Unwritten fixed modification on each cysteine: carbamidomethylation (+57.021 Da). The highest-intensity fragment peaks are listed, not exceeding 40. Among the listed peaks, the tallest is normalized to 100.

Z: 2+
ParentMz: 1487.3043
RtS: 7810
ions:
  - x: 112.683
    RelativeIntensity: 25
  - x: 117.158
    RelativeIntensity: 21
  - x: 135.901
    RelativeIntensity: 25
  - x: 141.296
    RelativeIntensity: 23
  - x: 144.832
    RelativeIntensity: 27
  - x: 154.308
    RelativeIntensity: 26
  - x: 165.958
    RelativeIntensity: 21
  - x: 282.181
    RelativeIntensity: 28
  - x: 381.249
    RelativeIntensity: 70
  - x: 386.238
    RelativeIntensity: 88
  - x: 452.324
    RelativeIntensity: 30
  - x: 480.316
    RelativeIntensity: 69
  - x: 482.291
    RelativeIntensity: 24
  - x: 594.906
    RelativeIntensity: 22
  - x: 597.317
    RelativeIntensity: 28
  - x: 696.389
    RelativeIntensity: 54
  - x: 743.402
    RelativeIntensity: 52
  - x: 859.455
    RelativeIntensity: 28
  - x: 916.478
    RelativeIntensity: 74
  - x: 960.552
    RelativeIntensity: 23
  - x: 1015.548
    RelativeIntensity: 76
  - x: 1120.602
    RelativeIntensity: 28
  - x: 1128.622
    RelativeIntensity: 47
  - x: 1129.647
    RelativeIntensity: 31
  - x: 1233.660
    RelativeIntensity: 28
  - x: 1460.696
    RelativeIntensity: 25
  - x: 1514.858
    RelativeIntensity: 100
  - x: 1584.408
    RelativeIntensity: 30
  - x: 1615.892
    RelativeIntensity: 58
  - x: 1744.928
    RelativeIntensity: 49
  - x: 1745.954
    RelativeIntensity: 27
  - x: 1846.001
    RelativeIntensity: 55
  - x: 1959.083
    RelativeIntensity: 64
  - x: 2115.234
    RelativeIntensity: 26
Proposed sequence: VPALVTDYGVLTETPAILTYIAQSAPAAK
Posterior probability: 99%
Other possibilities: n/a
PTMs: none
Chemical formula: C137H221N31O42
Precursor mass error: -5.7 ppm
Bond coverage: 14 of 28
Order not fixed by the main ion series: V1-L4, T6-D7, P15-I17, T19-I21, A22-A25, P26-K29
Annotated peaks:
m/z 282.181: int. PAL
m/z 381.249: b4
m/z 386.238: y4
m/z 452.324: a5
m/z 480.316: b5
m/z 696.389: b7
m/z 743.402: y8
m/z 859.455: b8
m/z 916.478: b9
m/z 1015.548: b10
m/z 1120.602: y11
m/z 1128.622: b11
m/z 1233.660: y12
m/z 1514.858: y15
m/z 1615.892: y16
m/z 1744.928: y17
m/z 1846.001: y18
m/z 1959.083: y19

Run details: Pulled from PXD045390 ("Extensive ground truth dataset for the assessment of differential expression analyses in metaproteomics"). enzyme=trypsin. Mass spectrometer Orbitrap Exploris 480, fragmentation HCD.